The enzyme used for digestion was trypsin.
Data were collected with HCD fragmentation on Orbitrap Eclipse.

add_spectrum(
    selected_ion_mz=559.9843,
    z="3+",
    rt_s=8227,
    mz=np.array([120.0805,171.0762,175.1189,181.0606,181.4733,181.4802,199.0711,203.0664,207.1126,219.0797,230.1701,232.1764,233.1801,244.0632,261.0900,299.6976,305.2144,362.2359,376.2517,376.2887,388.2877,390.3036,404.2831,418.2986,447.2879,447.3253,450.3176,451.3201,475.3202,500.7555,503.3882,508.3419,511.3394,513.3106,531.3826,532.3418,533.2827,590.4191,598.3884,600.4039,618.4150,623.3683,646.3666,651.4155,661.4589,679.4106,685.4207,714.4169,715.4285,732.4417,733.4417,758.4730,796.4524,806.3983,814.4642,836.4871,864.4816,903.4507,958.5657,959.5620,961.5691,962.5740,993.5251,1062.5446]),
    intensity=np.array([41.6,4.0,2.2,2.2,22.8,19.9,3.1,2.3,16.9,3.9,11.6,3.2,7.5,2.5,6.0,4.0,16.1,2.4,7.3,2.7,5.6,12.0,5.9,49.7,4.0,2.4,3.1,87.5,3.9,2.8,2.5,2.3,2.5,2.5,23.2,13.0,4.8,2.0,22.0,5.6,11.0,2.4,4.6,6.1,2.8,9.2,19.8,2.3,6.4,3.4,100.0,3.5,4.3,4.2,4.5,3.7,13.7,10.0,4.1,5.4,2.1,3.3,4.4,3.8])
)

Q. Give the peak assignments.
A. y1 +K(tmtpro) 451.3201; y2 +F 598.3884; y2^2 299.6976; y3 +S 685.4207; y4 +E 814.4642; b1 +(tmtpro)-L 418.2986; b2 +L 531.3826; b3 +S 618.4150; b4 +D 733.4417; b5 +M 864.4816; b6 +E 993.5251; y4-H2O 796.4524; b3-H2O 600.4039; b4-H2O 715.4285; b7-H2O 1062.5446; a1 390.3036; a2 503.3882; a3 590.4191; a5 836.4871; internal-SD 203.0664; internal-ME 261.0900; F immonium 120.0805; cleaved tag 305.2144

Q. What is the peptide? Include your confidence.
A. (tmtpro)-LLSDMESFK(tmtpro)
Assignment confidence: 99%

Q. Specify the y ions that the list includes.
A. y1, y2, y3 and y4.

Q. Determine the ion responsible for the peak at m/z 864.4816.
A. The signal at m/z 864.4816 is annotated b5: the first 5 residues (LLSDM), charge 1+.